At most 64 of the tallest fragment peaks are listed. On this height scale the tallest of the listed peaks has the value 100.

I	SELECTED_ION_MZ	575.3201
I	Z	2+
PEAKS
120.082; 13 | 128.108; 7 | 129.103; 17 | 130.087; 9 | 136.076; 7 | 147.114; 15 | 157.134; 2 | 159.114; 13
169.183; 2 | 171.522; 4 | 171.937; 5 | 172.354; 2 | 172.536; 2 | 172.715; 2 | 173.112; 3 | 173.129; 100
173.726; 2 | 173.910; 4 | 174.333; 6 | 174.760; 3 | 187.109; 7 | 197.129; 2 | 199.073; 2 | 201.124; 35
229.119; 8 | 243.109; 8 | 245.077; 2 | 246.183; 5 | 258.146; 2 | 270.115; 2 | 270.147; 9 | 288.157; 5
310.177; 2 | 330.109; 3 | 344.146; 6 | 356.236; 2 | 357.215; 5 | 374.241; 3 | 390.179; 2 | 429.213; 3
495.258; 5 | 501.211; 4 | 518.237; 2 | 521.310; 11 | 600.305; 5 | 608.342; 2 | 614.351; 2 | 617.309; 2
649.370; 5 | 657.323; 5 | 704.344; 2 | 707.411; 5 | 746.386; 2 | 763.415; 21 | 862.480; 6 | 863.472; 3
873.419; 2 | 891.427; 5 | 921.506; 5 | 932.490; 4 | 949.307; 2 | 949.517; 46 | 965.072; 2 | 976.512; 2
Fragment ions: 147.114 = y_1, 246.183 = y_2, 374.241 = y_3, 521.310 = y_4, 649.370 = y_5, 763.415 = y_6, 862.480 = y_7, 949.517 = y_8, 201.124 = b_2, 288.157 = b_3, 129.103 = y_1-H2O, 130.087 = y_1-NH3, 357.215 = y_3-NH3, 746.386 = y_6-NH3, 932.490 = y_8-NH3, 270.147 = b_3-H2O, 173.129 = a_2, 159.114 = internal VS-CO, 187.109 = internal VS, 243.109 = internal NQ, 390.179 = internal NQF, 429.213 = internal SVNQ, 518.237 = internal NQFQ, 120.082 = imm. F
Likeliest peptide: TVSVNQFQVK (0.99)
Theoretical neutral mass: 1148.6190 Da | Precursor mass error: +5.8 ppm | Matched intensity: 72% | Backbone bonds with an ion: 8 of 9 | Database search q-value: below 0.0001 | Neutral mass: 1148.626 Da | Stretches of unproven order: T1-V2

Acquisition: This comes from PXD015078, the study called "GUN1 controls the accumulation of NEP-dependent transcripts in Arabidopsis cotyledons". The sample material stems from Arabidopsis thaliana. Sample details: strain: Col-0; genotype: wild type; material: seedlings (cotyledons); treatment: lincomycin; time: 6 days after sowing; extract: soluble protein fraction. The peptides result from digestion with trypsin. Spectra were acquired on Q Exactive.